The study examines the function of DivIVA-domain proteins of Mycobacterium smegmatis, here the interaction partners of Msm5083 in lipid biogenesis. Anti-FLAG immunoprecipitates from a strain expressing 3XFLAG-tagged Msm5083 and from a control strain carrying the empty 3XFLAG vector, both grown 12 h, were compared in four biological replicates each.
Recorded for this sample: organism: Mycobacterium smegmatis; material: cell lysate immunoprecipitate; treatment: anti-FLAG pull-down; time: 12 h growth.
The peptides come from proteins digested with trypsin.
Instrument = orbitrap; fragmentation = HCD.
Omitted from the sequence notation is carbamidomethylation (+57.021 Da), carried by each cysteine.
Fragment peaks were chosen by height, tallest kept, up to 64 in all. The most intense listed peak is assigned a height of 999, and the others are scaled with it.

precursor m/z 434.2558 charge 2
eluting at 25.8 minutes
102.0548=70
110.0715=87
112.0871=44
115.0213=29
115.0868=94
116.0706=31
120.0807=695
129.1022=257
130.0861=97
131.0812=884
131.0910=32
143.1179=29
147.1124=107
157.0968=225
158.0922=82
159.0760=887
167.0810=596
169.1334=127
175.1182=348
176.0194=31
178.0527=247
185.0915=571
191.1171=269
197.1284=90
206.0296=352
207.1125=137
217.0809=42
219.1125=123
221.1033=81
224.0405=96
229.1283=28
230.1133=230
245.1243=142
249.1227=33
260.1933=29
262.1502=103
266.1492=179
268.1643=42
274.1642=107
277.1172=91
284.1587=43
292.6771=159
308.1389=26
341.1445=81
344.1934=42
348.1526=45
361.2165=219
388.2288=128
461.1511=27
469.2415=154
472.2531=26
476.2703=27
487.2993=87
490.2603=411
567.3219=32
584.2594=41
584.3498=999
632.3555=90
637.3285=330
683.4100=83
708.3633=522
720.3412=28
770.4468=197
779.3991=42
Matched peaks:
m/z 175.1182: y(1) +R
m/z 388.2288: y(4) +AAA
m/z 487.2993: y(5) +V
m/z 584.3498: y(6) +P
m/z 292.6771: y(6)^2+
m/z 683.4100: y(7) +V
m/z 770.4468: y(8) +S
m/z 185.0915: b(2) +PS
m/z 284.1587: b(3) +V
m/z 158.0922: y(1)-NH3
m/z 229.1283: y(2)-NH3
m/z 567.3219: y(6)-NH3
m/z 167.0810: b(2)-H2O
m/z 266.1492: b(3)-H2O
m/z 157.0968: a(2)
m/z 268.1643: internal PVA
m/z 112.0871: R-NH3 immonium
Putative peptide: PSVPVAAAR - 0.99
PTMs: none; Chemical formula: C38H66N12O11; Theoretical neutral mass: 866.4974 Da; Matched intensity: 33%; Backbone bonds with an ion: 6 of 8; Measured neutral mass: 866.497 Da